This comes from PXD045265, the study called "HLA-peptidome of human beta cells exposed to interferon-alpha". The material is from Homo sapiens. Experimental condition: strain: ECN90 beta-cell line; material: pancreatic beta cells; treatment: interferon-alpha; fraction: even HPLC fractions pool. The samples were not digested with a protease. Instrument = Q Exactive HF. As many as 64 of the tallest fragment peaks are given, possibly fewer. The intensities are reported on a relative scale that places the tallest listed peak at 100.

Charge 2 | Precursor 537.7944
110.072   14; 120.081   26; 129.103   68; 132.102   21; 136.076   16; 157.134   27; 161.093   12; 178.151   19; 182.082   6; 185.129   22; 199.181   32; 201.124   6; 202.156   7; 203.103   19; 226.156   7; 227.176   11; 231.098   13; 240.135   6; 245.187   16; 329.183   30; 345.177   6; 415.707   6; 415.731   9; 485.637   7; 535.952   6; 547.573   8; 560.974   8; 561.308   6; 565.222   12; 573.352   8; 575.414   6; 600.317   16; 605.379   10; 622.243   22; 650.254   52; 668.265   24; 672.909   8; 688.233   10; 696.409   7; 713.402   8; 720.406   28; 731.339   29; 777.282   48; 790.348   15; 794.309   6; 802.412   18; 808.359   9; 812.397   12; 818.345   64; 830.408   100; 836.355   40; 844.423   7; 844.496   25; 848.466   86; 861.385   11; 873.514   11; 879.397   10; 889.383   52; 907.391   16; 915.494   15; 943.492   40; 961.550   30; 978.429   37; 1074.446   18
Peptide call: TEGKWEVLI, 95%
Intensity explained: 24%
Backbone bonds with an ion: 4 of 8
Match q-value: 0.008
Organism: Homo sapiens
Measured neutral mass: 1073.574 Da
Fragment ions:
132.10  y1
245.19  y2
844.50  y7
231.10  b2
731.34  b6
830.41  b7
415.71  b7(2+)
943.49  b8
227.18  y2-18
812.40  b7-18
203.10  a2
802.41  a7
915.49  a8